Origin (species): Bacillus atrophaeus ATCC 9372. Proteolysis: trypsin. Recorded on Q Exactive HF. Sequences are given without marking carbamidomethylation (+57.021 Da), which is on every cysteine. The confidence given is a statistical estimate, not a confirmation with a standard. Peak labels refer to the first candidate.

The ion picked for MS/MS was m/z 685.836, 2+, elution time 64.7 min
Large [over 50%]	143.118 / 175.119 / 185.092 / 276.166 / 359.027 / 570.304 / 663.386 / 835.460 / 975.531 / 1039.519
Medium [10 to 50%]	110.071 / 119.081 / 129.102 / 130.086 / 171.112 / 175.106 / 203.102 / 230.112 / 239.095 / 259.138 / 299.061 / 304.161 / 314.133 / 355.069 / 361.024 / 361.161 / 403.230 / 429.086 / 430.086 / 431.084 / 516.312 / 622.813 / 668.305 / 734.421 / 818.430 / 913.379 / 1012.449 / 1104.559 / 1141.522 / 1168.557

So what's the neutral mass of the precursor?
Applying (m/z − 1.00728) × 2 yields 1369.657 Da.

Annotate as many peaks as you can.
175.106: a2+, 175.119: y1+, 185.092: b2-H2O+, 203.102: b2+, 304.161: y2+, 314.133: b3-H2O+, 403.230: y3+, 516.312: y4+, 663.386: y5+, 734.421: y6+, 818.430: y7-NH3+, 835.460: y7+, 1039.519: y9+, 1104.559: y10-CH4SO+, 1168.557: y10+

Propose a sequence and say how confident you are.
TTEGM(+15.99)TAFIVER (confidence 99%)

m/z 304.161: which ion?
The ion observed at m/z 304.161 is y2+. It represents the last 2 residues (ER), charge 1+.

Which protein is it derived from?
Acyl-CoA dehydrogenase (BATR1942_02810, A0ABM5LUK9), residues 197 to 208.

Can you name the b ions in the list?
b2.

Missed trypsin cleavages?
Missed cleavages: none.